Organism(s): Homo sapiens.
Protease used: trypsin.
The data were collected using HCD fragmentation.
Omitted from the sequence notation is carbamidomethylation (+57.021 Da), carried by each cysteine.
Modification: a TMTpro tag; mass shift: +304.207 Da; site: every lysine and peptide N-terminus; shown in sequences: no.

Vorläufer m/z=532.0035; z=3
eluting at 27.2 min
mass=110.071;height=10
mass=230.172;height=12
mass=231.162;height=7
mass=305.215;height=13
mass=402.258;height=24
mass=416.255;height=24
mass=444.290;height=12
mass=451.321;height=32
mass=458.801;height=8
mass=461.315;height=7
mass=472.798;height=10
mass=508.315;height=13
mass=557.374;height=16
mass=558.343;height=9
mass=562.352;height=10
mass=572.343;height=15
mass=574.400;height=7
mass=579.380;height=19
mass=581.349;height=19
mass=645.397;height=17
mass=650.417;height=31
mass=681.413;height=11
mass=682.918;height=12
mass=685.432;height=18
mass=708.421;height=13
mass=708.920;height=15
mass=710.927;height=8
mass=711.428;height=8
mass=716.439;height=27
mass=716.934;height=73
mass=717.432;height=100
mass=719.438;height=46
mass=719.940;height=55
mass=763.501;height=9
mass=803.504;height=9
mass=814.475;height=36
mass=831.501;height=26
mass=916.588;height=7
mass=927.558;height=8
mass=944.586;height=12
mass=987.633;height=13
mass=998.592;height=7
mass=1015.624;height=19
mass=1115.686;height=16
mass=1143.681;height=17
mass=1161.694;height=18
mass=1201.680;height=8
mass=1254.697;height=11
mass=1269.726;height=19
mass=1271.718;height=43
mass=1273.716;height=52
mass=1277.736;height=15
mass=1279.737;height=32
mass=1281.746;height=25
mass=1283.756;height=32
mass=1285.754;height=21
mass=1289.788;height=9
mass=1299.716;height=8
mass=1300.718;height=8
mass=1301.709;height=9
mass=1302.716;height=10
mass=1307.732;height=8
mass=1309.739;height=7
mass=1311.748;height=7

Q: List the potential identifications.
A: RLQEIAQK, 0.99

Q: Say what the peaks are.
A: b4-NH3 (814.475) | y1 (451.321) | y3 (650.417) | b4 (831.501) | b4^2+ (416.255) | b6 (1015.624) | y2 (579.380) | b3-NH3 (685.432) | b7 (1143.681) | b2-NH3 (557.374) | y7-H2O (1115.686) | b7^2+ (572.343) | a6 (987.633) | tag ion (305.215) | b6^2+ (508.315) | b5 (944.586) | y2-NH3 (562.352) | b5^2+ (472.798) | y4 (763.501) | y7-H2O^2+ (558.343) | a4 (803.504) | b5-NH3 (927.558) | b2 (574.400) | a5 (916.588) | b1^2+ (231.162) | b1 (461.315) | b6-NH3 (998.592)

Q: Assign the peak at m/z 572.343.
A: The signal at m/z 572.343 corresponds to b7^2+, namely the first 7 residues (RLQEIAQ), charge 2+.

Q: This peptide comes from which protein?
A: Ribonucleases P/MRP protein subunit POP1 (POP1, Q99575), residues 154 to 161.

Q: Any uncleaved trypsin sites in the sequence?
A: The chain stayed uncut after R1, which makes 1.

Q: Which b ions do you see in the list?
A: b1, b2, b4, b5, b6 and b7.